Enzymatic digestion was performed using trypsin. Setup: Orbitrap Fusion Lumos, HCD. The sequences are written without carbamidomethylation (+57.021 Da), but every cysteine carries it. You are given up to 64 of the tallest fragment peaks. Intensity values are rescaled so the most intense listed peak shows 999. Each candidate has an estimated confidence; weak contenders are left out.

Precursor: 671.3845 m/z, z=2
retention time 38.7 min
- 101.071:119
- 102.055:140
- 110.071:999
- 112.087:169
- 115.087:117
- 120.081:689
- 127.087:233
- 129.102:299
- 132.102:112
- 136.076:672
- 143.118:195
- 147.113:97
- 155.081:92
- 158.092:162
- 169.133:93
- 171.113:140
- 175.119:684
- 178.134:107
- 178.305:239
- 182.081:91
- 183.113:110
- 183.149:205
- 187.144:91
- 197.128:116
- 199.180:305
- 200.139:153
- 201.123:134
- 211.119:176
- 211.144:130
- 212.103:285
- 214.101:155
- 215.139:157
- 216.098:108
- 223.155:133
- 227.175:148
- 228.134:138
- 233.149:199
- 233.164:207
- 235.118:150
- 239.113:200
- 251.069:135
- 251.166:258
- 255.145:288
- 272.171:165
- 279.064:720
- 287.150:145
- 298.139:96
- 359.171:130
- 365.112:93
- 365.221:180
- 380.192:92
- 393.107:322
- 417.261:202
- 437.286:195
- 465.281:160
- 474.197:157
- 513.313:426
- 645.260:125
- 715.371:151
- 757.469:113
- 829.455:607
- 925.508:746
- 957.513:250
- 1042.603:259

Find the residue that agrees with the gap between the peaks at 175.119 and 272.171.
That is a gap of 97.052, so it matches proline (P) (residue mass 97.053).

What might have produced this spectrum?
LFRPISDQLPR (high, 99%)

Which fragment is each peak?
imm Q: 101.071
imm R-NH3: 112.087
imm F: 120.081
y1-NH3: 158.092
y1: 175.119
a2: 233.164
y2-NH3: 255.145
y2: 272.171
b3: 417.261
y4: 513.313
y6: 715.371
b7: 829.455
y8: 925.508
b8: 957.513